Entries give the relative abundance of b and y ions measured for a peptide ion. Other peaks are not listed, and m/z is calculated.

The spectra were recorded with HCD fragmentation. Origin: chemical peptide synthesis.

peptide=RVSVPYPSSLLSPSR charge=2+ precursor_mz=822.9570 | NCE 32
[175.119, 53] (y1)
[256.177, 6] (b2)
[343.209, 7] (b3)
[359.204, 25] (y3)
[442.277, 34] (b4)
[446.236, 12] (y4)
[559.320, 4] (y5)
[602.322, 10] (y11^2+)
[672.404, 4] (y6)
[702.393, 37] (b6)
[759.436, 5] (y7)
[799.446, 16] (b7)
[846.468, 5] (y8)
[886.478, 4] (b8)
[943.521, 42] (y9)
[973.510, 14] (b9)
[1086.594, 19] (b10)
[1106.584, 14] (y10)
[1199.678, 28] (b11)
[1203.637, 100] (y11)
[1286.710, 33] (b12)
[1302.705, 11] (y12)
[1389.737, 16] (y13)
[1470.795, 10] (b14)
[1488.806, 30] (y14)

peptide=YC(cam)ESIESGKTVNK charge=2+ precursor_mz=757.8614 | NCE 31
[147.113, 17] (y1)
[261.156, 49] (y2)
[324.101, 100] (b2)
[360.224, 12] (y3)
[453.144, 34] (b3)
[461.272, 23] (y4)
[488.277, 2] (y9^2+)
[531.793, 5] (y10^2+)
[540.176, 25] (b4)
[589.367, 5] (y5)
[596.314, 8] (y11^2+)
[646.388, 26] (y6)
[653.260, 4] (b5)
[676.330, 37] (y12^2+)
[733.420, 59] (y7)
[782.303, 2] (b6)
[862.463, 78] (y8)
[975.547, 30] (y9)
[1054.451, 3] (b9)
[1062.579, 58] (y10)
[1155.499, 5] (b10)
[1191.622, 67] (y11)
[1254.567, 8] (b11)
[1351.652, 7] (y12)
[1368.610, 4] (b12)

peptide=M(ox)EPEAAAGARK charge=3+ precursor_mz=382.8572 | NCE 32
[147.113, 12] (y1)
[216.140, 20] (y4^2+)
[251.658, 35] (y5^2+)
[277.085, 18] (b2)
[287.177, 7] (y6^2+)
[303.214, 5] (y2)
[322.696, 9] (y7^2+)
[387.217, 4] (y8^2+)
[431.272, 100] (y4)
[435.743, 27] (y9^2+)
[500.265, 12] (y10^2+)
[502.310, 79] (y5)
[503.181, 8] (b4)
[573.347, 33] (y6)
[574.218, 12] (b5)
[644.384, 47] (y7)
[773.426, 25] (y8)

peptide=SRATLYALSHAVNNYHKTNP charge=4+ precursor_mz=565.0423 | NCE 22
[116.071, 43] (y1)
[432.214, 9] (y11^3+)
[438.751, 4] (b8^2+)
[461.225, 10] (y12^3+)
[498.920, 6] (y13^3+)
[529.309, 4] (b5)
[550.796, 8] (b10^2+)
[579.289, 6] (y10^2+)
[586.315, 4] (b11^2+)
[596.315, 12] (y5)
[647.818, 13] (y11^2+)
[648.331, 7] (y17^3+)
[676.685, 3] (b18^3+)
[691.334, 13] (y12^2+)
[692.870, 5] (b13^2+)
[714.699, 100] (b19^3+)
[749.892, 15] (b14^2+)
[763.410, 9] (b7)
[876.494, 5] (b8)
[963.526, 4] (b9)

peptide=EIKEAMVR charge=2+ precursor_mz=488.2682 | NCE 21
[175.119, 12] (y1)
[243.134, 13] (b2)
[274.187, 6] (y2)
[367.205, 100] (y6^2+)
[371.229, 4] (b3)
[405.228, 11] (y3)
[423.747, 90] (y7^2+)
[476.265, 48] (y4)
[500.271, 7] (b4)
[571.309, 1] (b5)
[605.308, 69] (y5)
[733.403, 46] (y6)
[801.417, 4] (b7)

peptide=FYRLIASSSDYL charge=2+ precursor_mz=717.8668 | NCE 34
[132.102, 8] (y1)
[295.165, 25] (y2)
[311.139, 2] (b2)
[382.726, 1] (b6^2+)
[410.192, 1] (y3)
[426.242, 1] (b7^2+)
[467.240, 12] (b3)
[469.758, 1] (b8^2+)
[497.224, 1] (y4)
[570.788, 1] (b10^2+)
[580.324, 9] (b4)
[693.408, 19] (b5)
[764.445, 21] (b6)
[851.477, 10] (b7)
[938.509, 5] (b8)
[1025.542, 5] (b9)
[1124.595, 2] (y10)
[1140.568, 100] (b10)
[1287.658, 1] (y11)
[1303.632, 4] (b11)

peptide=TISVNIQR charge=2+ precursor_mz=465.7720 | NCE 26
[175.119, 2] (y1)
[215.139, 15] (b2)
[265.656, 1] (y4^2+)
[302.171, 3] (b3)
[303.178, 2] (y2)
[315.190, 1] (y5^2+)
[358.706, 1] (y6^2+)
[415.248, 1] (y7^2+)
[416.262, 2] (y3)
[515.282, 1] (b5)
[530.305, 11] (y4)
[629.373, 7] (y5)
[716.405, 100] (y6)
[829.489, 1] (y7)

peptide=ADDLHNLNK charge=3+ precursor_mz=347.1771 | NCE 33
[147.113, 100] (y1)
[187.071, 31] (b2)
[261.156, 88] (y2)
[302.098, 7] (b3)
[313.174, 88] (y5^2+)
[369.716, 22] (y6^2+)
[374.240, 29] (y3)
[427.230, 12] (y7^2+)
[484.743, 16] (y8^2+)
[488.283, 82] (y4)
[625.342, 79] (y5)
[738.426, 6] (y6)

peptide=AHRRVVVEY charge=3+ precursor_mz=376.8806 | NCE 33
[182.081, 75] (y1)
[209.103, 9] (b2)
[261.156, 40] (b4^2+)
[310.691, 35] (b5^2+)
[360.225, 100] (b6^2+)
[409.759, 41] (b7^2+)
[474.280, 49] (b8^2+)
[521.306, 2] (b4)
[620.374, 3] (b5)
[719.442, 8] (b6)
[818.511, 2] (b7)

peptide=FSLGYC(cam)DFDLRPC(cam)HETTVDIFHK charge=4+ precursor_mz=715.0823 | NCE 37
[147.113, 22] (y1)
[235.108, 45] (b2)
[284.172, 57] (y2)
[330.179, 15] (y5^2+)
[431.240, 29] (y3)
[544.324, 23] (y4)
[659.351, 19] (y5)
[736.337, 9] (b12^2+)
[742.354, 7] (y12^2+)
[758.420, 4] (y6)
[764.018, 4] (y18^3+)
[818.372, 4] (y19^3+)
[820.404, 5] (y13^2+)
[859.467, 11] (y7)
[876.946, 23] (y14^2+)
[934.460, 5] (y15^2+)
[960.515, 17] (y8)
[1007.994, 5] (y16^2+)
[1065.507, 16] (y17^2+)
[1089.557, 100] (y9)
[1145.523, 13] (y18^2+)
[1255.565, 5] (y20^2+)